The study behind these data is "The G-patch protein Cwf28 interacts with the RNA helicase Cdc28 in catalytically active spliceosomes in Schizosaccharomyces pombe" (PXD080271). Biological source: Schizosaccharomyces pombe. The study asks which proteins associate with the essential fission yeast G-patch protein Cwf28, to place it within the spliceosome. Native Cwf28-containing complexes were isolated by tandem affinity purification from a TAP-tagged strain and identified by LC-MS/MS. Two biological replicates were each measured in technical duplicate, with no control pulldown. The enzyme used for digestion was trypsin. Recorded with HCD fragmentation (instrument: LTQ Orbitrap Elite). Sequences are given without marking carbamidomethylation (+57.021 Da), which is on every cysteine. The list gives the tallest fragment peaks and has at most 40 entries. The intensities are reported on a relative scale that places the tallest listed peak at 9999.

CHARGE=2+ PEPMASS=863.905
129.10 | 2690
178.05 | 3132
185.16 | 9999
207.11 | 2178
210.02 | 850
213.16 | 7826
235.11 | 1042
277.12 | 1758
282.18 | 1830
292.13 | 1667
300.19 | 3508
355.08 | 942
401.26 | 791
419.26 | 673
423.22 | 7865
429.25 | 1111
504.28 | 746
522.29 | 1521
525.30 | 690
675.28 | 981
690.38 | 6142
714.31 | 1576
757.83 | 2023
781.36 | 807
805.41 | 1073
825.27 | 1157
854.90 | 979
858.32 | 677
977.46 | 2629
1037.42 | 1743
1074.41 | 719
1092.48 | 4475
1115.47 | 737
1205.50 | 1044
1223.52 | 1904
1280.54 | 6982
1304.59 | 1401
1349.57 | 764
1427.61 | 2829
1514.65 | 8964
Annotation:
  423.22 y3 +KEF
  522.29 y4 +V
  690.38 y6 +PA
  805.41 y7 +D
  977.46 y9 +GD
  1092.48 y10 +D
  1223.52 y11 +M
  1280.54 y12 +G
  1427.61 y13 +F
  714.31 y13^2
  1514.65 y14 +S
  757.83 y14^2
  213.16 b2 +LV
  300.19 b3 +S
  504.28 b5 +FG
  1037.42 b10
  1205.50 b12 +PA
  1304.59 b13 +V
  781.36 b15^2 +KE
  277.12 y2-H2O
  282.18 b3-H2O
  429.25 b4-H2O
  185.16 a2
  854.90 prec-H2O^2
  207.11 int(SF-CO)
  235.11 int(SF)
  292.13 int(SFG)
  525.30 int(PAVKE)
Possible identities: {"LVSFGMDGDDPAVKEF": "99%"}
Mods: none; Chemical formula: C77H115N17O26S; Share of listed intensity explained: 86%; Protein: Pre-mRNA-splicing factor ATP-dependent RNA helicase-like protein cdc28 (cdc28, Q10752); Protein positions: 43-58; Organism: Schizosaccharomyces pombe; Specificity: one end was not made by the enzyme